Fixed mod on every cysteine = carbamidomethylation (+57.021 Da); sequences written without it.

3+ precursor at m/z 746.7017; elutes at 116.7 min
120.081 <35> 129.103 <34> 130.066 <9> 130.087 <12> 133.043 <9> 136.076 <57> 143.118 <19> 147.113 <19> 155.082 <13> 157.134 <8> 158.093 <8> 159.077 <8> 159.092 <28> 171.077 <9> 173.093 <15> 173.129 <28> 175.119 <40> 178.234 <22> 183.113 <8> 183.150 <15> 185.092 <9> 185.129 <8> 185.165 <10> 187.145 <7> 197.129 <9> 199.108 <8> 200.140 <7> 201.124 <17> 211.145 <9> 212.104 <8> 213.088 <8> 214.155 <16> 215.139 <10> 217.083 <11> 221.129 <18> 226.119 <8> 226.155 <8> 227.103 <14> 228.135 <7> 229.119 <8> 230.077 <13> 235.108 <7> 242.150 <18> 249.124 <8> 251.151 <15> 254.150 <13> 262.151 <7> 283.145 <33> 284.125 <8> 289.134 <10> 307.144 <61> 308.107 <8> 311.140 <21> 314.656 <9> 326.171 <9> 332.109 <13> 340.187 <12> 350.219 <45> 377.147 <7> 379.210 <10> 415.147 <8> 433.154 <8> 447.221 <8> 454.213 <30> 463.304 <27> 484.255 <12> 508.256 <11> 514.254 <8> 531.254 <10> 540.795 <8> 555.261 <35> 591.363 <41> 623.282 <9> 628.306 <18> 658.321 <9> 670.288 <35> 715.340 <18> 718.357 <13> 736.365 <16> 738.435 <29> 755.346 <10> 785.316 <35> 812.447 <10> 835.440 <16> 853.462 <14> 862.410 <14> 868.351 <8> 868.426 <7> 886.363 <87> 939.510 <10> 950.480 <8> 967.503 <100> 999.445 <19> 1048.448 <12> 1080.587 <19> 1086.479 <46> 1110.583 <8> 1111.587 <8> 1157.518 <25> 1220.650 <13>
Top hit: VIHLQFN[+0.9840]NIASITDDTFCK with an M+1 precursor - likely / VIHLQFNN[+0.9840]IASITDDTFCK with an M+1 precursor - long shot
Protein's organism: Homo sapiens | Observed mass: 2237.083 Da (M+1 peak)
Peak assignments for the first candidate: 120.08 is F immonium, 129.10 is y1-H2O, 130.09 is y1-NH3, 133.04 is C(cam) immonium, 147.11 is y1, 157.13 is int IA-CO, 159.08 is int AS, 173.13 is int SI-CO, 183.11 is int SI-H2O, 185.13 is int IA, 185.17 is a2, 187.15 is int IT-CO, 197.13 is int IT-H2O, 200.14 is int NI-CO, 201.12 is int SI, 214.16 is int LQ-CO, 215.14 is int IT, 217.08 is int TD, 221.13 is int TF-CO, 228.14 is int NI, 230.08 is int N[+0.9840]N, 242.15 is int LQ, 249.12 is int TF, 251.15 is int IH, 289.13 is y2-H2O, 307.14 is y2, 308.11 is int FC, 332.11 is int TDD, 350.22 is b3, 377.15 is int FN[+0.9840]N, 379.21 is int HLQ, 454.21 is y3, 463.30 is b4, 484.26 is b8++, 540.80 is b9++, 555.26 is y4, 591.36 is b5, 670.29 is y5, 738.44 is b6, 785.32 is y6, 853.46 is b7, 868.35 is y7-H2O, 886.36 is y7, 939.51 is a8, 950.48 is b8-NH3, 967.50 is b8, 999.45 is y8, 1080.59 is b9, 1086.48 is y9, 1157.52 is y10, 1220.65 is b11-H2O

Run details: This one is from Homo sapiens. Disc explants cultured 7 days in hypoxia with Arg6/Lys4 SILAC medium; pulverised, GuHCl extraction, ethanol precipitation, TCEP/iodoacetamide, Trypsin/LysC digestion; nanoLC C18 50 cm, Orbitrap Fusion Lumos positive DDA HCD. Recorded for this sample: material: nucleus pulposus; treatment: ex vivo explant culture with heavy arginine and lysine in hypoxia (1% oxygen); time: 7 days; medium: arginine- and lysine-free alpha-MEM with 10% dialysed FBS, Arg6 and Lys4. Digested with trypsin. MS2 spectra: HCD, acquired on Orbitrap Fusion Lumos.